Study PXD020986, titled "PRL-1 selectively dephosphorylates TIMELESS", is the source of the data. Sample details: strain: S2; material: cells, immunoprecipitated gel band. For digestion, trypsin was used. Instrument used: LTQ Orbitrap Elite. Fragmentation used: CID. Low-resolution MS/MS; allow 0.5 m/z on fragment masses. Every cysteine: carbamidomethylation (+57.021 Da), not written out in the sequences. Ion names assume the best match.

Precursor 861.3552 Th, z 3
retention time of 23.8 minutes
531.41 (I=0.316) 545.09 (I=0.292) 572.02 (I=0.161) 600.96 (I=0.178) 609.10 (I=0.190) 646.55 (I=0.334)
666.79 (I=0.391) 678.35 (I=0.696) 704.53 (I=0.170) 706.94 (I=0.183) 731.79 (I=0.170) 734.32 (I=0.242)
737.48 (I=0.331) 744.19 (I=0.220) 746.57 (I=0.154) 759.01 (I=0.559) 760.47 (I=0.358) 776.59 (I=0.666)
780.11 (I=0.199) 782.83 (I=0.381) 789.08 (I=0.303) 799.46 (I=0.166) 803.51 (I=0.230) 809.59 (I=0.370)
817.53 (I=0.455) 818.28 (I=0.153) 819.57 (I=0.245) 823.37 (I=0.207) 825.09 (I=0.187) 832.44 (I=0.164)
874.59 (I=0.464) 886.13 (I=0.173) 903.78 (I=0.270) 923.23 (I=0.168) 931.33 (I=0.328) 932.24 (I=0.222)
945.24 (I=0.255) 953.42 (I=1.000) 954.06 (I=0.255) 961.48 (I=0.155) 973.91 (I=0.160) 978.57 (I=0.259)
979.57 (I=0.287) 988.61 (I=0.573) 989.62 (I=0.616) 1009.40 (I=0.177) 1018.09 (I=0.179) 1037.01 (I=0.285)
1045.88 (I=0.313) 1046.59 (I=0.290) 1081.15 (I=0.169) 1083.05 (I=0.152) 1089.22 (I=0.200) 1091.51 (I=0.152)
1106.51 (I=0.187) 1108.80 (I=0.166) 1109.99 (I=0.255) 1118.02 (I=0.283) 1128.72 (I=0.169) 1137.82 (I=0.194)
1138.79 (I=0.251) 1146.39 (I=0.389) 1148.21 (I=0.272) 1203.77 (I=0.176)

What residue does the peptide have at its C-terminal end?
R, arginine.

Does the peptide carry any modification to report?
The answer is yes: oxidation on M26.

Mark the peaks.
- 531.41: y4
- 678.35: y5
- 978.57: y7
- 1106.51: y8
- 789.08: y15²⁺
- 817.53: y16²⁺
- 874.59: y18²⁺
- 988.61: y22²⁺
- 1045.88: y24²⁺
- 1089.22: y25²⁺
- 1146.39: y27²⁺
- 646.55: b20²⁺
- 931.33: y20²⁺ or b14-H2O

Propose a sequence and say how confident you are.
#1 GYAGGSGGGGGGGGGGGGGGGQQNWM(ox)QNNR (0.99)